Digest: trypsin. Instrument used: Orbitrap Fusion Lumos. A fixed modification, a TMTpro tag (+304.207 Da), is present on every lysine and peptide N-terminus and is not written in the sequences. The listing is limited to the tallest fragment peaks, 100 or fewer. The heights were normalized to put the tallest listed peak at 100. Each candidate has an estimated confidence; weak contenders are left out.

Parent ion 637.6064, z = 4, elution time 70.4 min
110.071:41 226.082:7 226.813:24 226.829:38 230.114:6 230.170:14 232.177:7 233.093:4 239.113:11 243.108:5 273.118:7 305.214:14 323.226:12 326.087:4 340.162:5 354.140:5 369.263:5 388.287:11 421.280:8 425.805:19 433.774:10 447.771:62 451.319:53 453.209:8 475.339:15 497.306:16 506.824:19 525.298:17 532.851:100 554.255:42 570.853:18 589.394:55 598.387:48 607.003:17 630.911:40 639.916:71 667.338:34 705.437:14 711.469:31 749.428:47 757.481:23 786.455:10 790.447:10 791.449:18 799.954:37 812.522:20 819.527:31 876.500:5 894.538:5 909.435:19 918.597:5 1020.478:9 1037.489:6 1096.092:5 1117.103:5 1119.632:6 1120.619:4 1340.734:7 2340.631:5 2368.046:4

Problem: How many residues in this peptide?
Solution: 16 amino acid residues.

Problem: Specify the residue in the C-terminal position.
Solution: Arginine, written R.

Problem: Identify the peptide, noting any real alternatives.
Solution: KLVDITMTQNQITYDR 99%

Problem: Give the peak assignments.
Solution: [(453.209, "y(3)"), (554.255, "y(4)"), (667.338, "y(5)"), (909.435, "y(7)"), (1037.489, "y(8)"), (369.263, "b(1)^2+"), (425.805, "b(2)^2+"), (475.339, "b(3)^2+"), (532.851, "b(4)^2+"), (589.394, "b(5)^2+"), (639.916, "b(6)^2+"), (705.437, "b(7)^2+"), (273.118, "y(2)-NH3"), (1020.478, "y(8)-NH3"), (630.911, "b(6)-H2O^2+"), (1120.619, "b(14)-H2O^2+"), (305.214, "tag ion")]
Probably co-isolated: ILPEHVVPAVTK (3+, m/z 637.74): y(1) 451.319, b(4) 757.481, y(5) 819.527, b(5) 894.538, y(6) 918.597